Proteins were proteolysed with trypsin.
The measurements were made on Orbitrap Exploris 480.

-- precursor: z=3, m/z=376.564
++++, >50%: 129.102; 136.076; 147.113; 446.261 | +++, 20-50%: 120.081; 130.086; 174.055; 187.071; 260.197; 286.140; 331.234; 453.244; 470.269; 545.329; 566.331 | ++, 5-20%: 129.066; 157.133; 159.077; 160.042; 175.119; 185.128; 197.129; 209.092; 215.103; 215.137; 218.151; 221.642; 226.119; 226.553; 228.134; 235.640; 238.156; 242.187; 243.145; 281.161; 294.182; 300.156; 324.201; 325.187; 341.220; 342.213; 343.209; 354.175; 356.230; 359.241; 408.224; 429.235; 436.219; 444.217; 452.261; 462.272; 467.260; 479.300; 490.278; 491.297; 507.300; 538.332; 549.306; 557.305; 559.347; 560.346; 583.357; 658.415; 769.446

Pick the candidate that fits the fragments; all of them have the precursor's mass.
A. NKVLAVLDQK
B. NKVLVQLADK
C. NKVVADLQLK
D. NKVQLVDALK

Selected: D, NKVQLVDALK. Series b and y, matched ions: 4 for A, 5 for B, 5 for C and 11 for D.

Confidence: very strong, 99%
Labelled peaks:
  446.261 y4
  147.113 y1
  129.102 y1-H2O
  130.086 y1-NH3
  545.329 y5
  260.197 y2
  331.234 y3
  470.269 b4
  286.140 internal VDA
  566.331 b5-NH3
  187.071 internal DA
  453.244 b4-NH3
  243.145 b2
  583.357 b5
  342.213 b3
  228.134 internal VQ
  157.133 internal AL-CO
  226.119 b2-NH3
  159.077 internal DA-CO
  658.415 y6
  215.103 internal VD
  324.201 b3-H2O
  235.640 b4++
  242.187 y2-H2O
  429.235 y4-NH3
  341.220 internal VQL
  325.187 b3-NH3
  185.128 internal AL
  452.261 b4-H2O
  300.156 internal DAL
  769.446 y7-NH3
  356.230 internal KVQ